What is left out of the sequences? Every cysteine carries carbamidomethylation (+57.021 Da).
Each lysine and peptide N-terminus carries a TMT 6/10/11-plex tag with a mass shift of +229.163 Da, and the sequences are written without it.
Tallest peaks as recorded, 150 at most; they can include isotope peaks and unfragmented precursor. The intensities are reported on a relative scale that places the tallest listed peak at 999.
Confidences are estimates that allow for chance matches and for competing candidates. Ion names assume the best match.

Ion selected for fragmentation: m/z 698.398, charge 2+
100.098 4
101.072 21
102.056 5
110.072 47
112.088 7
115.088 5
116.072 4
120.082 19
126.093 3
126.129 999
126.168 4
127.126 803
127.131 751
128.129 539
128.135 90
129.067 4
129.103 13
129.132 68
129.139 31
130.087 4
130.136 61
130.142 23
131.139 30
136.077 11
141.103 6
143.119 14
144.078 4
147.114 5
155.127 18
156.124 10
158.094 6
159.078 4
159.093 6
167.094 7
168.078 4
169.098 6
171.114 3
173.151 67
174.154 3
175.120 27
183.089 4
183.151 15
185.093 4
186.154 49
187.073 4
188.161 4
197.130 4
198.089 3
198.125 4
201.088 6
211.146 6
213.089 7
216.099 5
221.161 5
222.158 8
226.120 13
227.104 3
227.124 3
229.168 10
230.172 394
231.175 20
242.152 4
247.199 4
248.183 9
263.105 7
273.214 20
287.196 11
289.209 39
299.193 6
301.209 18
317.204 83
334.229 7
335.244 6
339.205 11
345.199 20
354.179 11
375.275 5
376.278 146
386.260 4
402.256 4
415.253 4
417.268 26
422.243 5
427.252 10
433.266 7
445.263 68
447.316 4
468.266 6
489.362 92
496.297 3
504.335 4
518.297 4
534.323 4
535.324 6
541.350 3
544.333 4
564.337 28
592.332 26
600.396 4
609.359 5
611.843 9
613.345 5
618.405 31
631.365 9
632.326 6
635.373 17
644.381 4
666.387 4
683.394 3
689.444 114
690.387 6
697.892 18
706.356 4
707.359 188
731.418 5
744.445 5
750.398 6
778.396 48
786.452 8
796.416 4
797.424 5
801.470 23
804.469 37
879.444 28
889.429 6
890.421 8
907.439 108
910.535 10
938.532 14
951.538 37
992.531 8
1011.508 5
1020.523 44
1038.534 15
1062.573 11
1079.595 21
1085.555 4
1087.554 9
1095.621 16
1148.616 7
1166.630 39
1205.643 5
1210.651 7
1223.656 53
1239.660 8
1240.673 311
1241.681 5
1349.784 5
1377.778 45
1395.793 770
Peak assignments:
- y1 +K, 376.278
- y2 +L, 489.362
- y3 +E, 618.405
- y4 +A, 689.444
- y5 +D, 804.469
- y6 +F, 951.538
- y7 +Q, 1079.595
- b1 +S, 317.204
- b2 +Q, 445.263
- b3 +F, 592.332
- b4 +D, 707.359
- b5 +A, 778.396
- b6 +E, 907.439
- b7 +L, 1020.523
- y3-H2O, 600.396
- y5-H2O, 786.452
- y7-NH3, 1062.573
- b2-H2O, 427.252
- b6-H2O, 889.429
- b6-NH3, 890.421
- a1, 289.209
- a2, 417.268
- a3, 564.337
- a5, 750.398
- a6, 879.444
- a7, 992.531
- parent, 1395.793
- Imm-Q, 101.072
- Imm-E, 102.056
- Imm-F, 120.082
- tag ion, 230.172
- tag reporter, 126.129
- tag reporter, 127.126
- tag reporter, 127.131
- tag reporter, 128.129
- tag reporter, 128.135
- tag reporter, 129.132
- tag reporter, 129.139
- tag reporter, 130.136
- tag reporter, 130.142
- tag reporter, 131.139
- tag ion 13C, 231.175
First choice: SQFDAELK, probability 99%
PTMs: only the fixed ones; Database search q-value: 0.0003; Source protein: ABC-type transporter, periplasmic component (H16_A2383, Q0K943); Neutral mass: 1394.781 Da; Residues whose order the peaks leave open: none

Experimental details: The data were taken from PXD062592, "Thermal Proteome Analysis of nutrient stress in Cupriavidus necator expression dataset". Organism(s): Cupriavidus necator H16. Recorded for this sample: strain: H16; material: cells. The proteins underwent trypsin digestion. Instrument used: Q Exactive. Fragment peaks have been charge-reduced to 1+ wherever their charge could be determined.